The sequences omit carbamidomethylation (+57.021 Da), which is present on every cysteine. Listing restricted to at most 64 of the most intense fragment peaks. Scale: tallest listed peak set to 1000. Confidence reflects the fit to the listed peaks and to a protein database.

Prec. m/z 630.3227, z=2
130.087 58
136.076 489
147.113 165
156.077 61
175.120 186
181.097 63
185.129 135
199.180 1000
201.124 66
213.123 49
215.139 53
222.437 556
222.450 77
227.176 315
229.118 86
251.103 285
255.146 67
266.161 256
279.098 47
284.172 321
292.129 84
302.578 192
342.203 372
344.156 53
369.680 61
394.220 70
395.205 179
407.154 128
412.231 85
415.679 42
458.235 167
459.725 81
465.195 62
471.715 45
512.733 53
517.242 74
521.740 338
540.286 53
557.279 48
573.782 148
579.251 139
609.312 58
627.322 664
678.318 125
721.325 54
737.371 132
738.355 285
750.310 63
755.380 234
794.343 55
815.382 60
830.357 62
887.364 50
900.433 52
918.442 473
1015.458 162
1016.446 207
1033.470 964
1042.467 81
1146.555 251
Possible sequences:
* ILDYQSQQHK, probability 0.99
Modifications: none
Precursor error: +0.2 ppm
Intensity explained: 73%
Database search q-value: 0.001
From protein: Acyl-coenzyme A oxidase (KK1_033226, A0A151RRP6)
Protein positions: 370-379
Protein's organism: Cajanus cajan
Observed mass: 1258.631 Da
Order not fixed by the main ion series: none
Annotated peaks: y(1)-NH3 at 130.09 | Y immonium at 136.08 | y(1) at 147.11 | a(2) at 199.18 | internal LD-CO at 201.12 | b(2) at 227.18 | internal LD at 229.12 | internal DY-CO at 251.10 | y(2)-H2O at 266.16 | internal DY at 279.10 | y(2) at 284.17 | internal YQ at 292.13 | b(3) at 342.20 | internal QSQ at 344.16 | y(6)-NH3 2+ at 369.68 | y(3)-H2O at 394.22 | y(3)-NH3 at 395.21 | internal DYQ at 407.15 | y(3) at 412.23 | y(7) 2+ at 459.73 | y(8) 2+ at 517.24 | y(4) at 540.29 | y(9) 2+ at 573.78 | y(5)-H2O at 609.31 | y(5) at 627.32 | y(6)-H2O at 737.37 | y(6)-NH3 at 738.36 | y(6) at 755.38 | y(7)-H2O at 900.43 | y(7) at 918.44 | y(8)-H2O at 1015.46 | y(8)-NH3 at 1016.45 | y(8) at 1033.47 | y(9) at 1146.56

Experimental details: Derived from Cajanus cajan. The protease here was trypsin. Recorded on Q Exactive HF.